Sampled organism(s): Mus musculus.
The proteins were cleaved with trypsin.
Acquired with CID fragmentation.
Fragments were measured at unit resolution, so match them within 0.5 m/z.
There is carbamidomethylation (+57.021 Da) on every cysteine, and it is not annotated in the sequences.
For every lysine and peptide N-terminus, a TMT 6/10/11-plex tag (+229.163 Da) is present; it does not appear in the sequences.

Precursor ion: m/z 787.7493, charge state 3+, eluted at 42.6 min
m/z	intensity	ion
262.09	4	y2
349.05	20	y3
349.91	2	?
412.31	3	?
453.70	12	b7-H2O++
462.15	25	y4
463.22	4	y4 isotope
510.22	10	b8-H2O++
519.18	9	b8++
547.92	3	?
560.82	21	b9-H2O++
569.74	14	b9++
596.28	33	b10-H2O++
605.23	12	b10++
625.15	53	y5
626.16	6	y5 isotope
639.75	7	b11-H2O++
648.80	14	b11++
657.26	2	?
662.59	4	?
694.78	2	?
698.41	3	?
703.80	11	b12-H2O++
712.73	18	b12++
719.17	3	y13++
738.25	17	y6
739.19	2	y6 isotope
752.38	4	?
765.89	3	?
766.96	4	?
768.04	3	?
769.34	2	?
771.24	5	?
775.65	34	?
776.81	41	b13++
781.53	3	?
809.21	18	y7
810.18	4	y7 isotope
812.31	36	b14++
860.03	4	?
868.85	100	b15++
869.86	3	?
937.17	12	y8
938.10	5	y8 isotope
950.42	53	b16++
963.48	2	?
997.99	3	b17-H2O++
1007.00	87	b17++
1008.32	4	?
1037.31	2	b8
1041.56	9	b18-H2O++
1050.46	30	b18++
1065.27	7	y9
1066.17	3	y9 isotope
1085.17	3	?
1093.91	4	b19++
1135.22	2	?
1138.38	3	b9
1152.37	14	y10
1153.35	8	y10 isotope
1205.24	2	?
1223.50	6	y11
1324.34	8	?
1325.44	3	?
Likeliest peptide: EHAQAGTLTASQQAIYLSSR
Estimated confidence: high, 99%
Modified residues: only the fixed ones | Molecular formula: C98[13C]4H166N29[15N]O34 | Monoisotopic mass: 2360.2287 Da | Matched intensity: 87% | Bond coverage: 13 of 19 | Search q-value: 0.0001 | Organism: Mus musculus | Measured neutral mass: 2360.226 Da